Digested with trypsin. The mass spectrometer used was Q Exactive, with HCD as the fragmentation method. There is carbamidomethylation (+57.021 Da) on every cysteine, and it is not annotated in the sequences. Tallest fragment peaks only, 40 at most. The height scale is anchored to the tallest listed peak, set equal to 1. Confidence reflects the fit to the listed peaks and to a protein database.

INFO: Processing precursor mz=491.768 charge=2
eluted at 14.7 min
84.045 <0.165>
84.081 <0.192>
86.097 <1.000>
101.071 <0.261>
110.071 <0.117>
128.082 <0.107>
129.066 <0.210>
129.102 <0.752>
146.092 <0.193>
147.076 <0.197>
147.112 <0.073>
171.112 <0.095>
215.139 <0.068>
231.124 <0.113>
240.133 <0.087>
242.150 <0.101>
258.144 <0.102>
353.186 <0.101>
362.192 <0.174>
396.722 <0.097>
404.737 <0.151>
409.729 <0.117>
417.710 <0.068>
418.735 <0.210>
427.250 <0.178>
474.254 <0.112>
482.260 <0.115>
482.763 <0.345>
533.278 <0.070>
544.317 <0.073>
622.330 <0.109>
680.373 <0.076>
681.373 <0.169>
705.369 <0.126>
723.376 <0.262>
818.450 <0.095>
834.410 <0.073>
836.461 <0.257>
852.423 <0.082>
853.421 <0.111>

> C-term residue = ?
Residue: glutamine (Q).

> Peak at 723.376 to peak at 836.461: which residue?
The distance between the peaks is 113.085, which fits the residue mass of leucine or isoleucine (L/I), 113.084.

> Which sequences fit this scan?
LGDKHATLQ (98%)

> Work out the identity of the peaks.
immonium Q-NH3 84.045; immonium K-NH3 84.081; immonium L/I 86.097; immonium Q 101.071; immonium H 110.071; y1-H2O 129.066; y1 147.076; b2 171.112; internal TL 215.139; y2-H2O 242.150; a3 258.144; b7-H2O^2 353.186; b7^2 362.192; b8-H2O^2 409.729; b8^2 418.735; parent-H2O^2 482.763; b5-H2O 533.278; b6 622.330; y6-NH3 680.373; b7-H2O 705.369; b7 723.376; b8-H2O 818.450; b8 836.461; y8-NH3 852.423

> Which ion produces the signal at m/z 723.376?
The m/z 723.376 peak is b7, meaning the first 7 residues (LGDKHAT), charge 1+.

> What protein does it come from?
Transcription intermediary factor 1-beta (TRIM28, Q13263), residues 263 to 271.

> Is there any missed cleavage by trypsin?
Uncut after K4; total 1.